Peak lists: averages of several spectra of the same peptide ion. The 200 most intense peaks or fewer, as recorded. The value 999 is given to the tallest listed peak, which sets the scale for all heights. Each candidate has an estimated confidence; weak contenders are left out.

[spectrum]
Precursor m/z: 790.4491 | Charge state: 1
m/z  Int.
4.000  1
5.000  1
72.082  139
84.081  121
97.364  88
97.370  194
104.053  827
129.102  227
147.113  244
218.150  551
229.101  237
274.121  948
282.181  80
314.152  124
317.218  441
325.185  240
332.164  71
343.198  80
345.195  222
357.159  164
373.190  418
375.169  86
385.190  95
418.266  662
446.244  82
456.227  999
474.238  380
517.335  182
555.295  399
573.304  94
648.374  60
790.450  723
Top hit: AAMVTVAK
Conf.: almost certain
Alternative assignments: none in contention
Formula: C34H63N9O10S
Calculated monoisotopic mass: 789.4419 Da
Intensity explained: 86%
Taxon: Escherichia coli
Matched peaks: immonium V at 72.082, immonium K-NH3 at 84.081, immonium M at 104.053, y1-H2O at 129.102, y1 at 147.113, y2 at 218.150, b3 at 274.121, int. MVT-H2O at 314.152, y3 at 317.218, int. MVT at 332.164, a4 at 345.195, b4 at 373.190, y4 at 418.266, a5 at 446.244, b5-H2O at 456.227, b5 at 474.238, y5 at 517.335, b6-H2O at 555.295, b6 at 573.304, y6 at 648.374, precursor at 790.450

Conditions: The sample under study is from Escherichia coli. Fragmentation used: HCD.